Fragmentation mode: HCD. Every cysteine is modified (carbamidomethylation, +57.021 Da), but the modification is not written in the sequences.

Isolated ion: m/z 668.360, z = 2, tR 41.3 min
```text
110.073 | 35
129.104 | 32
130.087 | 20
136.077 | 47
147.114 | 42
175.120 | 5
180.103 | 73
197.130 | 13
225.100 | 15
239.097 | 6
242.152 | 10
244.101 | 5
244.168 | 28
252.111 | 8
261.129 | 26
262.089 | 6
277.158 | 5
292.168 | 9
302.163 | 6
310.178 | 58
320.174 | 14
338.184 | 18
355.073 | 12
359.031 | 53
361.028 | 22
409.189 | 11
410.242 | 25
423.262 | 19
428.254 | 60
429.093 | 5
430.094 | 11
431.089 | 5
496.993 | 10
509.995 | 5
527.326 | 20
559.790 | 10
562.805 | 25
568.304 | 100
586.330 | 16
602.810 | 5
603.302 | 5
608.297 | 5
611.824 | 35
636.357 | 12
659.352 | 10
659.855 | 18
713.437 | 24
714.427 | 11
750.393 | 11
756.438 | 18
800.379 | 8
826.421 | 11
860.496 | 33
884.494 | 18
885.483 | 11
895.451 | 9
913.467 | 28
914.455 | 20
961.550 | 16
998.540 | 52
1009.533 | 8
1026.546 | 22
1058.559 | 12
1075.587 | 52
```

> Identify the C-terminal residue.
Residue: lysine (K).

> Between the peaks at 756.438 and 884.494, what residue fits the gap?
It works out to 128.056, which fits glutamine (Q) (residue mass 128.059).

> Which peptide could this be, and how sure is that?
LSHNQGLYLYK
Assignment confidence: almost certain, 99%

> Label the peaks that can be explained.
568.304 is y9++ | 310.178 is y2+ | 998.540 is y8+ | 136.077 is imm(Y) | 147.114 is y1+ | 110.073 is imm(H) | 611.824 is y10++ | 129.104 is y1-H2O+ | 913.467 is b8+ | 1026.546 is b9+ | 130.087 is y1-NH3+ | 423.262 is y3+ | 659.855 is prec-NH3++ | 338.184 is b3+ | 756.438 is y6+ | 884.494 is y7+ | 586.330 is y4+ | 225.100 is int SH | 320.174 is b3-H2O+ | 750.393 is b7+ | 659.352 is prec-H2O++ | 559.790 is y9-NH3++ | 895.451 is b8-H2O+ | 292.168 is y2-H2O+ | 252.111 is int HN | 1009.533 is b9-NH3+ | 602.810 is y10-H2O++ | 603.302 is y10-NH3++ | 277.158 is int LY

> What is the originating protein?
DET1 homolog (DET1, Q7L5Y6), residues 216 to 226.